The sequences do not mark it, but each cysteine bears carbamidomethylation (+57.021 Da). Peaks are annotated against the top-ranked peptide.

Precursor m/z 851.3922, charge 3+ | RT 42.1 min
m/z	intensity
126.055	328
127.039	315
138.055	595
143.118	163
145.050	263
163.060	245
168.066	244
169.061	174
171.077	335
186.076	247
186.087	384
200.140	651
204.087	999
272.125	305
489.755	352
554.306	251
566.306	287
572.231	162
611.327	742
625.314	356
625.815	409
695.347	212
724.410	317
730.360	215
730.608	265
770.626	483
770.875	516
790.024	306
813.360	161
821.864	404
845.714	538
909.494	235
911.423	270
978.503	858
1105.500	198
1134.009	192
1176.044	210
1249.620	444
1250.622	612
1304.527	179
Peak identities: 169.06 [b2-NH3+], 186.09 [b2+], 272.13 [internal P[+15.9949]GT], 489.76 [y10++], 566.31 [y6+], 572.23 [internal P[+15.9949]GSQGE], 625.31 [y13++], 625.82 [y13++ iso1], 695.35 [y7+], 845.71 [precursor-NH3+++], 978.50 [y10+], 1249.62 [y13+], 1250.62 [y13+ iso1]
Likeliest peptide: GQTGPM[+15.9949]GSP[+15.9949]GSQGEP[+15.9949]GTP[+15.9949]GIEGPAGHK (long shot)

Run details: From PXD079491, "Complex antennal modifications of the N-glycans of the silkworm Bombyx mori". The sample was taken from Bombyx mori. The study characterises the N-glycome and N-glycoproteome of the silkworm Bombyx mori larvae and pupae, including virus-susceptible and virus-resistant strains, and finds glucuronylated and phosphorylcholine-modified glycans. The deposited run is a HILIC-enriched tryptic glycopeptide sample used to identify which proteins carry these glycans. Sample conditions: extract: HILIC glycopeptide enrichment, trypsin in-solution digest. Peptides were generated by digestion with trypsin. The spectra come from Q Exactive HF, and fragmentation was by HCD.